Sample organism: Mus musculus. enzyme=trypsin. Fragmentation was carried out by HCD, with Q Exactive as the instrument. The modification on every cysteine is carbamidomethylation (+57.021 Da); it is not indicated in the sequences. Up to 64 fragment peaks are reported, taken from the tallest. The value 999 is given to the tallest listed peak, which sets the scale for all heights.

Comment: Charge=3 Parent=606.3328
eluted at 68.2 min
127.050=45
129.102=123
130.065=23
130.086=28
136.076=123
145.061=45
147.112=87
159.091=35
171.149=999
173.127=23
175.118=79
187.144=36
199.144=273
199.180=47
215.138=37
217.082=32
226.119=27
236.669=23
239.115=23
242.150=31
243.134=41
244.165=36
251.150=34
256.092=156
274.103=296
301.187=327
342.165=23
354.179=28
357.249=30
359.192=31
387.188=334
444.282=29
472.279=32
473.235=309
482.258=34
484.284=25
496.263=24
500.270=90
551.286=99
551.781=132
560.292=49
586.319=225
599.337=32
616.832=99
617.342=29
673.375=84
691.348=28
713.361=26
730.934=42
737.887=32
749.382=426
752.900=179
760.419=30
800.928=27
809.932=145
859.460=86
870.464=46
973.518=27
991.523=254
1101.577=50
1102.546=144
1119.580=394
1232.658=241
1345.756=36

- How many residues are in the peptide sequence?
  16 residues long.

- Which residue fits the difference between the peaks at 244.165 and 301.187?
  The distance between the peaks is 57.022, which fits the residue mass of glycine (G), 57.021.

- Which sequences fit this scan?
  VVGSELIQK[+114.0429]YLGDGPK (confident, 99%)

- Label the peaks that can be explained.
  - 127.05: int. GS-H2O
- 129.10: y1-H2O
- 130.09: y1-NH3
- 136.08: immonium Y
- 145.06: int. GS
- 147.11: y1
- 171.15: a2
- 199.14: b2
- 215.14: int. EL-CO
- 217.08: int. SE
- 242.15: int. IQ
- 243.13: int. EL
- 244.17: y2
- 256.09: int. GSE-H2O
- 274.10: int. GSE
- 301.19: y3
- 387.19: int. GSEL
- 473.24: y5
- 484.28: int. IQK[+114.0429]
- 496.26: y8²⁺
- 551.29: y9-H2O²⁺
- 551.78: y9-NH3²⁺
- 560.29: y9²⁺
- 586.32: y6
- 616.83: y10²⁺
- 673.38: y11²⁺
- 749.38: y7
- 800.93: y14-H2O²⁺
- 809.93: y14²⁺
- 859.46: y15²⁺
- 973.52: y8-H2O
- 991.52: y8
- 1101.58: y9-H2O
- 1102.55: y9-NH3
- 1119.58: y9
- 1232.66: y10
- 1345.76: y11

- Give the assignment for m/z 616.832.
  m/z: 616.832 | Ion: y10²⁺ | Description: the last 10 residues (IQKYLGDGPK), charge 2+

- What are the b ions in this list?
  b2.

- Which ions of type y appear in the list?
  y1, y2, y3, y5, y6, y7, y8, y9, y10, y11, y14 and y15.

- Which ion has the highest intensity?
  m/z 171.149 is a2: the first 2 residues (VV), charge 1+, minus CO.